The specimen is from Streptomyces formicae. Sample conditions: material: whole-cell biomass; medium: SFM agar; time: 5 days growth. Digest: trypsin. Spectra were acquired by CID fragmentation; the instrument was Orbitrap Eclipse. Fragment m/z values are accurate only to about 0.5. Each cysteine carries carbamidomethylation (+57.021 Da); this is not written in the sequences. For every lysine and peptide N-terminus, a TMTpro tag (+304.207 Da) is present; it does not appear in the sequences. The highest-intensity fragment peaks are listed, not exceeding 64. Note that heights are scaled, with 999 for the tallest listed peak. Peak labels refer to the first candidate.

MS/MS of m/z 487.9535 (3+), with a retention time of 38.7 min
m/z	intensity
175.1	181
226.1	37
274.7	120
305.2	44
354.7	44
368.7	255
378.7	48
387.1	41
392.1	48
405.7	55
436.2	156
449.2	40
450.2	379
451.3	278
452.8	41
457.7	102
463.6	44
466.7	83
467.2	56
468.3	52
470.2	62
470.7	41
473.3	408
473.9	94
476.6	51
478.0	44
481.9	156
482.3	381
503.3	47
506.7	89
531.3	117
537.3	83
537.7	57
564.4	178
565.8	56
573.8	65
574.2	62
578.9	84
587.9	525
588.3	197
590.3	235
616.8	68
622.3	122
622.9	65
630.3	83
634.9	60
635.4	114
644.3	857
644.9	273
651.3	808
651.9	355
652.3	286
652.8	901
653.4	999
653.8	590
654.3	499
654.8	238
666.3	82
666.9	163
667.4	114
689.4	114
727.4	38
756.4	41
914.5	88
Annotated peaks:
175.1: y1
503.3: y4
590.3: y5
689.4: y6
914.5: y8
457.7: y8 2+
392.1: b1
274.7: b2 2+
537.3: b7 2+
587.9: b8 2+
644.3: b9 2+
531.3: b2-NH3
756.4: b4-NH3
578.9: b8-H2O 2+
635.4: b9-H2O 2+
482.3: precursor-H2O 3+
Candidate sequences:
1. SRPQVSNTLR (very high)
Precursor mass error: +0.2 ppm
Share of listed intensity explained: 26%
Bonds covered: 8 of 9
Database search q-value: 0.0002
Neutral mass: 1460.839 Da
Stretches of unproven order: P3-Q4